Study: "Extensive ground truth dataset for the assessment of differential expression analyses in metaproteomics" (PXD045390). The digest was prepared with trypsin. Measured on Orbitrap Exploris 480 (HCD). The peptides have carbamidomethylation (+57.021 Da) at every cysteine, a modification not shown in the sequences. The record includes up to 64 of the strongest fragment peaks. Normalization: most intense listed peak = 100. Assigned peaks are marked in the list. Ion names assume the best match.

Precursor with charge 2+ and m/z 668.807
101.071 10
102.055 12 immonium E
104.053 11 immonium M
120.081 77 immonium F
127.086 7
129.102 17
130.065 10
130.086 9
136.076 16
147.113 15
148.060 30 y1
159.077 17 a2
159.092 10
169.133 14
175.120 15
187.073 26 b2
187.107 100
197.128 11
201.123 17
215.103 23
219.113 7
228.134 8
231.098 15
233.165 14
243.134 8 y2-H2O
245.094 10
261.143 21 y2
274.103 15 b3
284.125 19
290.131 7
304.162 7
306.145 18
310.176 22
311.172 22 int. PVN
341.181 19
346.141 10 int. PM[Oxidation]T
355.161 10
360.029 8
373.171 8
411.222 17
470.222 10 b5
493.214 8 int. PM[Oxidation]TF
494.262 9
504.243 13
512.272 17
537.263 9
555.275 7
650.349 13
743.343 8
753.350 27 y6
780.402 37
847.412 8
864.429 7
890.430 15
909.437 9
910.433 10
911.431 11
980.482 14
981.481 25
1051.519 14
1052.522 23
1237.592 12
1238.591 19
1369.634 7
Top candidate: DASPVNPM[Oxidation]TFLE
Conf.: 98%
Modifications: oxidation on M8
Calculated monoisotopic mass: 1335.6017 Da
Intensity explained: 28%
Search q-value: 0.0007
Observed mass: 1335.599 Da
Order taken from the database: D1-A2, P4-V5, P7-F10
Looks chimeric with: DVSAFLMWAAEPHLEER (3+, m/z 667.65): y1 175.120, b2 215.103, y2 304.162, b4 373.171, y6 780.402, y7 909.437, y8 980.482, y9 1051.519, y10 1237.592